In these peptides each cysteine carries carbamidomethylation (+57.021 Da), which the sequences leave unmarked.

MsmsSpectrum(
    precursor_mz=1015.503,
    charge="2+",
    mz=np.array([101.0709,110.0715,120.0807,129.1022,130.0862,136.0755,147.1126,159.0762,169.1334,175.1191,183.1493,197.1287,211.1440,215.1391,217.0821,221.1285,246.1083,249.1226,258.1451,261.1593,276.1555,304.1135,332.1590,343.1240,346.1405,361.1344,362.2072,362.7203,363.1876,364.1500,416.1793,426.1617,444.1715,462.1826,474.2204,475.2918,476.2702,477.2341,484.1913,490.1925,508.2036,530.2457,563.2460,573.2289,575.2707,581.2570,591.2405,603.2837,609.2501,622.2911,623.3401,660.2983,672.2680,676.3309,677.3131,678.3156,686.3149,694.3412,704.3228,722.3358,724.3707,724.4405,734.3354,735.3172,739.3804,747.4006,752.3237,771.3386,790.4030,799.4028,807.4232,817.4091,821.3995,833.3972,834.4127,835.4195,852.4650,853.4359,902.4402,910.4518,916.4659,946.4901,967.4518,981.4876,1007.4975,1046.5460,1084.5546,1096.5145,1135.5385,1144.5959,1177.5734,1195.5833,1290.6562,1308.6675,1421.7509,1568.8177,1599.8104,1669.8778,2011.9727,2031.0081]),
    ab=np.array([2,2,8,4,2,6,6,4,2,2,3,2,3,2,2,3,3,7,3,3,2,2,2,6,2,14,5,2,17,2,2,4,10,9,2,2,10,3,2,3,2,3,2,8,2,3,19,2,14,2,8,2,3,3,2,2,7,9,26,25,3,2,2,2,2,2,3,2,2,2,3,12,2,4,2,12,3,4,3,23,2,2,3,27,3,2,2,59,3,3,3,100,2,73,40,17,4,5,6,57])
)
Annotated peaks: y1 147.11, y2 276.16, y3 363.19, y4 476.27, y5 623.34, y7 853.44, y8 910.45, y9 981.49, y10 1096.51, y11 1195.58, y12 1308.67, y13 1421.75, y14 1568.82, y15 1669.88, b2 159.08, b3 246.11, b4 361.13, b5 462.18, b6 609.25, b7 722.34, b8 835.42, b12 1177.57, y1-H2O 129.10, y1-NH3 130.09, y2-H2O 258.15, y12-H2O 1290.66, b4-H2O 343.12, b5-H2O 444.17, b6-H2O 591.24, b7-H2O 704.32, b8-H2O 817.41, a6 581.26, a7 694.34, a8 807.42, int(DT) 217.08, int(TF-CO) 221.13, int(TF) 249.12, int(FL) 261.16, int(SDT) 304.11, int(DTF-H2O) 346.14, int(TFL) 362.21, int(DTF) 364.15, int(TFLI) 475.29, int(DTFL) 477.23, F immonium 120.08
Call: TGSDTFLIVDAGETFISEK - 99%
PTMs: none
Calculated monoisotopic mass: 2028.9892 Da
Matched intensity: 75%
Cleavages seen: 16 of 18
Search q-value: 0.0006
Neutral mass: 2028.991 Da

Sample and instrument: Taxonomy: Nicotiana benthamiana. Sample details: material: leaf nuclear fractions and isolated Cajal bodies; extract: fluorescence-activated sorted nuclei and particles, crosslink reversed; method: label-free, Orbitrap Exploris 480, top20 HCD; pooled peak list. The proteins had been digested by trypsin. Peaks come from MaxQuant's processed lists, in which most multiply charged fragments are given as 1+.